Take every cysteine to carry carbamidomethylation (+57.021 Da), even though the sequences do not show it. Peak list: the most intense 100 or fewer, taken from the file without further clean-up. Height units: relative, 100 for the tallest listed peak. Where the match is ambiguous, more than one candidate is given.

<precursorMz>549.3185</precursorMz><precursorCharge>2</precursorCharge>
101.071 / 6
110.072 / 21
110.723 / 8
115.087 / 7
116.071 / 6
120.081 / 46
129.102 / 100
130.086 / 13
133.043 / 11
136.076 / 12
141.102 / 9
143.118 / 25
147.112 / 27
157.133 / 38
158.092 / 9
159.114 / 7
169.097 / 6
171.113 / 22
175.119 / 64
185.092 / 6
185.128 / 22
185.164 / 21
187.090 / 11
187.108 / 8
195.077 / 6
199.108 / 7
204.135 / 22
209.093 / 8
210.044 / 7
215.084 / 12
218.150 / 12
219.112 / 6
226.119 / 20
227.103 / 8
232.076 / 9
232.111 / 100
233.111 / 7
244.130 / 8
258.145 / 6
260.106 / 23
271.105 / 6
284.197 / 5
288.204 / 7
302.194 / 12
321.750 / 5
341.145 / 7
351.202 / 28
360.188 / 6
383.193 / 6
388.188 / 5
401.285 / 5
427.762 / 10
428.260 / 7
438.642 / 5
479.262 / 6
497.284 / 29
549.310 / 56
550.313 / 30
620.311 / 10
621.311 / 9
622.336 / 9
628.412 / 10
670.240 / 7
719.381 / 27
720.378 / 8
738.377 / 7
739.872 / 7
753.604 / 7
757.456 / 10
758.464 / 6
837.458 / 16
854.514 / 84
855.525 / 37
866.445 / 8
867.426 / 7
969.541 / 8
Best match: KDPENLLLR
Probability: 99%
Next best: nothing close
Molecular formula: C48H84N14O15
Calculated mass: 1096.6241 Da
Mass error: -1.5 ppm
Bond coverage: 7 of 8
Source protein: Uncharacterized protein (PHATRDRAFT_48686, B7G7D1)
Location: 226-234
Protein's organism: Phaeodactylum tricornutum
Observed mass: 1096.622 Da
Order not shown by the fragments: N5-L6
Ions assigned: y1-NH3 (158.092), y1 (175.119), b2-H2O (226.119), b2-NH3 (227.103), b2 (244.130), y2 (288.204), internal PEN (341.145), y3 (401.285), y7²⁺ (427.762), y7²⁺ M+1 (428.260), y5 (628.412), y6 (757.456), y6 M+1 (758.464), y7 (854.514), y7 M+1 (855.525), y8 (969.541)

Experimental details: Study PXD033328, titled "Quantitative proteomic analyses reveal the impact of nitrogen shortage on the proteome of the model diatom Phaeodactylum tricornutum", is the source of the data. In terms of species, the sample is from Phaeodactylum tricornutum. The study provides a reference proteome of the model diatom Phaeodactylum tricornutum under nitrogen shortage. Cells were grown for 7 days in triplicate flasks in nitrogen-rich (10N10P) or nitrate-free (00N10P) artificial seawater medium, and proteomes were compared by label-free quantitative proteomics. The sample: strain: Pt1 CCMP2561; material: cells; time: 7 days. The digest was prepared with trypsin. The instrument was Q Exactive HF, and the fragmentation method was HCD.